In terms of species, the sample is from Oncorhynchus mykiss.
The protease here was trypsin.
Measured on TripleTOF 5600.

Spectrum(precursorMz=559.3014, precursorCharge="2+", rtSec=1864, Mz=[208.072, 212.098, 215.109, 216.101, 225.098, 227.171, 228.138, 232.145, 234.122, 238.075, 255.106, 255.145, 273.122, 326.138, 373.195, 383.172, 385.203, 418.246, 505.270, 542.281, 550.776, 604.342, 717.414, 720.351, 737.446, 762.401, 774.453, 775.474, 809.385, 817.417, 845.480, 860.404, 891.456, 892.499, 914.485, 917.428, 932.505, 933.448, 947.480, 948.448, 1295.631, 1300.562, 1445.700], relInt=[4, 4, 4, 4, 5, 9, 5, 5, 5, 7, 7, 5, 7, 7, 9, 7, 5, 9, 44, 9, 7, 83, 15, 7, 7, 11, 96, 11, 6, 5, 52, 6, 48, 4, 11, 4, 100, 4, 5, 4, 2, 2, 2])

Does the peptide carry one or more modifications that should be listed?
No.

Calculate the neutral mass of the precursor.
Take the m/z, subtract 1.00728, multiply what remains by 2, and you get 1116.588 Da.

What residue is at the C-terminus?
The residue is arginine (R).

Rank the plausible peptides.
GQSAGIVSSVGR
Match confidence: 99%

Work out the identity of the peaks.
[(418.246, "y4"), (505.270, "y5"), (604.342, "y6"), (717.414, "y7"), (774.453, "y8"), (845.480, "y9"), (932.505, "y10"), (273.122, "b3"), (255.106, "b3-H2O"), (383.172, "b5-H2O")]

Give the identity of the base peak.
m/z 932.505 is identified as y10, representing the last 10 residues (SAGIVSSVGR), charge 1+.